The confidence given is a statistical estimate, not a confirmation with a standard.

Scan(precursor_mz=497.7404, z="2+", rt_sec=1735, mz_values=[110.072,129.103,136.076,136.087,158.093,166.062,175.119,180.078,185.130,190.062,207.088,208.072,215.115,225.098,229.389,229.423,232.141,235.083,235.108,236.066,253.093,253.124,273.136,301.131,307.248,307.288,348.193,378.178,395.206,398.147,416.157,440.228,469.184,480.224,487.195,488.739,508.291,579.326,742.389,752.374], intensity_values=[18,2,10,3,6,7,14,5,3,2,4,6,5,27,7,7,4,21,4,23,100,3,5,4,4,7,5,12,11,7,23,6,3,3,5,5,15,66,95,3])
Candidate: DHYAIYGR - confident, 99%
PTMs: none; Formula: C45H63N13O13; Theoretical neutral mass: 993.4668 Da; Mass error: -0.6 ppm; Intensity explained: 85%; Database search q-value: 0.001; Source protein: Putative vitellogenin-2 (A0A6B0VGF6); Species: Ixodes ricinus; Neutral mass: 993.466 Da; Residues whose order the peaks leave open: none
Labelled peaks:
110.072	imm. H
136.076	imm. Y
158.093	y1-NH3
175.119	y1
185.130	internal-AI
215.115	y2-NH3
225.098	a2
232.141	y2
235.083	b2-H2O
235.108	internal-YA
253.093	b2
273.136	internal-HY-CO
301.131	internal-HY
348.193	internal-YAI
378.178	y3-NH3
395.206	y3
398.147	b3-H2O
416.157	b3
440.228	y7++
469.184	b4-H2O
487.195	b4
488.739	precursor-H2O++
508.291	y4
579.326	y5
742.389	y6

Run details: The biological material was derived from Ixodes ricinus. Sample conditions: material: whole tick protein extract (pooled ticks). The peptides come from proteins digested with trypsin. MS2 spectra: HCD, acquired on Q Exactive HF.